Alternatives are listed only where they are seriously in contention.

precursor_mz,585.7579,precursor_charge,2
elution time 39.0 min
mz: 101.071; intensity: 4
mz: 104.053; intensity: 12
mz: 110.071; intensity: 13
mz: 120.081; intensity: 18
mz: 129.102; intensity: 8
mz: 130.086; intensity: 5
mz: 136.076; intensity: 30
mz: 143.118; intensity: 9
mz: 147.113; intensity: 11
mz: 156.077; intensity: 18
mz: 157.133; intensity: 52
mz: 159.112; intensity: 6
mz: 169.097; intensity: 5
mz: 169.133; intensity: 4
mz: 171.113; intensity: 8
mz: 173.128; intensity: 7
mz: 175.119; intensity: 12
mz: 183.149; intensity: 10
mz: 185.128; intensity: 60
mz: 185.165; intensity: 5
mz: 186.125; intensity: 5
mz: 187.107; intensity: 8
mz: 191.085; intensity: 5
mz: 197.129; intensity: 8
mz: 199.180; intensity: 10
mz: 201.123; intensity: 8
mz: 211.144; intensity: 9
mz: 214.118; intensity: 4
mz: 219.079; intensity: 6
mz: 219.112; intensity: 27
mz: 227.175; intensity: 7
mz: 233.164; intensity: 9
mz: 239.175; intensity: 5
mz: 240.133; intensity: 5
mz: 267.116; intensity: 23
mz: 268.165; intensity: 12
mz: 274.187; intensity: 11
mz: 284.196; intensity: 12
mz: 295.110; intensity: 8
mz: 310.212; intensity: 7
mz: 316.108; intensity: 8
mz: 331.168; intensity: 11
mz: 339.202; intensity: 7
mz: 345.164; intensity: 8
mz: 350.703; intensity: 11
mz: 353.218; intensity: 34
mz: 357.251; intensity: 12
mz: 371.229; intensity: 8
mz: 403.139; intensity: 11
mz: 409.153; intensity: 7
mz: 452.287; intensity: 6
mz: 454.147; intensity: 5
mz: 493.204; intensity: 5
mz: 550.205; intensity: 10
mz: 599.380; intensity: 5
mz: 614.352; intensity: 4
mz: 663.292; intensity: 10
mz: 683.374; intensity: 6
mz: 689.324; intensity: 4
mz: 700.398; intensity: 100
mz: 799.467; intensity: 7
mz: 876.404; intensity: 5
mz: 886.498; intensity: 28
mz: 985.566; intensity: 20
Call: YMNVLFSC(+57.02)H 95%
Mods: carbamidomethylation on C8; Monoisotopic mass: 1169.4998 Da; Matched intensity: 21%; Backbone bonds with an ion: 7 of 8; Source protein: Unconventional myosin-Id (MYO1D, O94832); Protein's organism: Homo sapiens
Annotation:
immonium M	104.05
immonium H	110.07
immonium F	120.08
immonium Y	136.08
y1	156.08
a2	267.12
b2	295.11
y2	316.11
y3	403.14
b3	409.15
y4	550.21
y5	663.29
y7	876.40

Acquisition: Biological source: Homo sapiens. Conditions of this sample: strain: HEK293T; material: cell lysate; extract: anti-FLAG immunoprecipitate, 3×FLAG peptide eluate; time: 48 h after transfection. Proteins were cut into peptides with trypsin. The fragmentation method was HCD, and the measurements were made on Q Exactive HF.